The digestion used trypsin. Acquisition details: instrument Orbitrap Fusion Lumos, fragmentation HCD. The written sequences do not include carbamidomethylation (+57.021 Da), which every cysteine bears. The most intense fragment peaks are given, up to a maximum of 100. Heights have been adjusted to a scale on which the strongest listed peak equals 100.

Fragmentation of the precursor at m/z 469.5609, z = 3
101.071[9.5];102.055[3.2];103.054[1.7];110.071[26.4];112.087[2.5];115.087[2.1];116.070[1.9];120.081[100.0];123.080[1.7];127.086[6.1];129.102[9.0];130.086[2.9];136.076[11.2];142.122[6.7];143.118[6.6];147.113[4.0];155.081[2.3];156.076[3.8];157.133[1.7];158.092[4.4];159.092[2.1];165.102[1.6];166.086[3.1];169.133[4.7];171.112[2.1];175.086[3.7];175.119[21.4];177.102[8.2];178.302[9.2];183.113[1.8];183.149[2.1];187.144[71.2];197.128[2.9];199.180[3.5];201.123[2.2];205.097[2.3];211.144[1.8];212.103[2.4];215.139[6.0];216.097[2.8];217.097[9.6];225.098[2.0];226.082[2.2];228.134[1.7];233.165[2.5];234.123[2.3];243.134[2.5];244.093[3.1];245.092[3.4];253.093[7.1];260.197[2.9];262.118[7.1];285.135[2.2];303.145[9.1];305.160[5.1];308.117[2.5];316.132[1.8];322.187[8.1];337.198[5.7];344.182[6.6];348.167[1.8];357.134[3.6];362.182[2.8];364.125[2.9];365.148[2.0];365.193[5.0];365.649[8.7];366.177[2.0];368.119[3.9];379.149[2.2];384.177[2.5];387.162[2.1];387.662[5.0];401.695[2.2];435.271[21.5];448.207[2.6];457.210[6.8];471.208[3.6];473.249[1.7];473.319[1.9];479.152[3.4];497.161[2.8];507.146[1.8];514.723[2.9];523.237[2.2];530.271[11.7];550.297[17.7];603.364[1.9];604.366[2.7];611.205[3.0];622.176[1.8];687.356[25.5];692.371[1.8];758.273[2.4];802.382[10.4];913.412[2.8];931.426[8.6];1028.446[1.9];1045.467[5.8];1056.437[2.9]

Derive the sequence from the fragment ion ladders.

The precursor ion (m/z 469.5609, charge 3+) has a neutral mass of 1405.661 Da.

y ions in order from the C-terminus, measured from water plus a proton (19.018):
y1 175.119: +156.101 = R
y2 322.187: +147.068 = F
y3 435.271: +113.084 = L/I
y4 550.297: +115.026 = D
y5 687.356: +137.059 = H
y6 802.382: +115.026 = D
y7 931.426: +129.044 = E
y8 1045.467: +114.041 = N
MH+ minus the last y ion: 361.20 = residues not identified by this step

That gives [gap 361.20]NEDHDLFR; these steps do not settle the rest. L stands for leucine or isoleucine, which have the same mass.

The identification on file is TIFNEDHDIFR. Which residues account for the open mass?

Gap 361.20 -> TIF (361.200)
Peptide mass: 1405.663 Da (calculated).

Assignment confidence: 0.99
Peak annotations: imm E 102.055 | imm H 110.071 | imm R-NH3 112.087 | imm F 120.081 | y1-NH3 158.092 | y1 175.119 | a2 187.144 | b2-H2O 197.128 | b2 215.139 | int. NE-CO 216.097 | int. DH-CO 225.098 | int. NE-H2O 226.082 | int. FN-CO 234.123 | int. NE 244.093 | int. DH 253.093 | int. FN 262.118 | y2-NH3 305.160 | y2 322.187 | y5²⁺ 344.182 | int. HDI 366.177 | int. DHD 368.119 | y6²⁺ 401.695 | y3 435.271 | y7-H2O²⁺ 457.210 | int. EDHD 497.161 | y8-NH3²⁺ 514.723 | y8²⁺ 523.237 | y4 550.297 | y5 687.356 | y6 802.382 | y7-H2O 913.412 | y7 931.426 | y8-NH3 1028.446 | y8 1045.467